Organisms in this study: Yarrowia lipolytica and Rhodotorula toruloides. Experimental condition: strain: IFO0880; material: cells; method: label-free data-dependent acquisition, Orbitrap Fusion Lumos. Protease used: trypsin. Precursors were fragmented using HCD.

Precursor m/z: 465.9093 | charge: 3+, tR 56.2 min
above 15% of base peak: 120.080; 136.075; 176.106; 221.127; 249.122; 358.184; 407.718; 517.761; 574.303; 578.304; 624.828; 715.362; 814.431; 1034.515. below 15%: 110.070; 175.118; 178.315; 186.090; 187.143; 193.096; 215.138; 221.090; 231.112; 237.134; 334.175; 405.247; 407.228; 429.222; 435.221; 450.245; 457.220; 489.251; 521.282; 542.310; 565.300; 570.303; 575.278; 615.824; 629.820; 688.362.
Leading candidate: FTLGYVHGAFQR (0.99)
Monoisotopic mass: 1394.7095 Da
Precursor error: -2.5 ppm
Intensity explained: 88%
Bonds covered: 10 of 11
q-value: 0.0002
Protein: ATP-NAD kinase-like domain-containing protein (FGENESH: predicted gene_12.289, A0A0K3CMT6)
Protein positions: 334-345
Observed mass: 1394.706 Da
Explained peaks: y10^2 at 574.303 | immonium F at 120.080 | y6 at 715.362 | y9^2 at 517.761 | y5 at 578.304 | y11^2 at 624.828 | y6^2 at 358.184 | a2 at 221.127 | y7 at 814.431 | immonium Y at 136.075 | y7^2 at 407.718 | b2 at 249.122 | y9 at 1034.515 | y8^2 at 489.251 | b2-H2O at 231.112 | immonium H at 110.070 | internal-TL-CO at 187.143 | internal-LGY at 334.175 | y1 at 175.118 | y11-H2O^2 at 615.824 | y4 at 521.282 | internal-TL at 215.138 | y3 at 450.245 | internal-GYVH at 457.220 | internal-GY-CO at 193.096 | internal-VH at 237.134 | internal-GY at 221.090 | internal-TLGY at 435.221 | b8-H2O^2 at 429.222